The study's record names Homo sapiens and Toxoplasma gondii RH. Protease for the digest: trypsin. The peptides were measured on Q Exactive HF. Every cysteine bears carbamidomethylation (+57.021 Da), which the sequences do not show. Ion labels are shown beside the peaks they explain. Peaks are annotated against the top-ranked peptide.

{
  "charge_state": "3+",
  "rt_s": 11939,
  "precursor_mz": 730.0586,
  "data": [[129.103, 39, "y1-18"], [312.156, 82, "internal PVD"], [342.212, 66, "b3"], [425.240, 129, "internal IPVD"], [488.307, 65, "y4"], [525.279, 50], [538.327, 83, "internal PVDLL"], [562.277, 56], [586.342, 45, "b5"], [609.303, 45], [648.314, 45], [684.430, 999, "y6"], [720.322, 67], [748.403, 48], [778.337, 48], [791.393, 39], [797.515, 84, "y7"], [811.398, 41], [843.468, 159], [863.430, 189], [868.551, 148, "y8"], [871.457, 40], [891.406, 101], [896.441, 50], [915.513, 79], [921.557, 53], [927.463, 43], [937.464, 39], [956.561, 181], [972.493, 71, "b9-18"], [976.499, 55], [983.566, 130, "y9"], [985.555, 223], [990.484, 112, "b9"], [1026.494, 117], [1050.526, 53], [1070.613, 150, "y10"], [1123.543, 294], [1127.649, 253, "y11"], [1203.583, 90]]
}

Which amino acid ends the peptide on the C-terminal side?
Lysine, symbol K.

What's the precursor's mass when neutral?
Subtract 1.00728 from the m/z and multiply the result by 3: 2187.154 Da.

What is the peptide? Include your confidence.
VKNPFTSSEAGSDAIPVDLLK [0.99]